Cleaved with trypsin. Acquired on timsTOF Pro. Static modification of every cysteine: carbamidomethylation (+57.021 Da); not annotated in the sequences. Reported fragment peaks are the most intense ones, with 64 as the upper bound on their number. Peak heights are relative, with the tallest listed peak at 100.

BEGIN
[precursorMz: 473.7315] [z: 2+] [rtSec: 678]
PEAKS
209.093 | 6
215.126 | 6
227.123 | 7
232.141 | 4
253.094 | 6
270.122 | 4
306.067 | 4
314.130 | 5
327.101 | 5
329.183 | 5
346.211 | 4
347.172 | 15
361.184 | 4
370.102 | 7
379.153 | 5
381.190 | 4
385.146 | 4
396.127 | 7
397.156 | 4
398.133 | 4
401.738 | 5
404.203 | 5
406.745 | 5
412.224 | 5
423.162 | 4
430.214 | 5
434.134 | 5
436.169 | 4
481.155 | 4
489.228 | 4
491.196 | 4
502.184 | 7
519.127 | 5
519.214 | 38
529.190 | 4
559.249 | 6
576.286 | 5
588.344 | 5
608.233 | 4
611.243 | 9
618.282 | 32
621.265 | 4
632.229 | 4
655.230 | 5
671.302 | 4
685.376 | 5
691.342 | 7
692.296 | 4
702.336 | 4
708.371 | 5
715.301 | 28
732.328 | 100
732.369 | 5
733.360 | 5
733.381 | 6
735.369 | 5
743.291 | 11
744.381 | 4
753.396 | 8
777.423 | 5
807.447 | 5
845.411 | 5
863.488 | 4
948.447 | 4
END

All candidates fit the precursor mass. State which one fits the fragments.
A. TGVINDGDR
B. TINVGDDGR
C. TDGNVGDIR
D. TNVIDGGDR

B. Matches among the b and y ions: 2 for A, 7 for B, 1 for C and 3 for D.

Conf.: secure
Peak labels: y2 (232.141), y3 (347.172), y5 (519.214), y6 (618.282), y7 (732.328), y8 (845.411), b3 (329.183), y5-NH3 (502.184), y7-NH3 (715.301)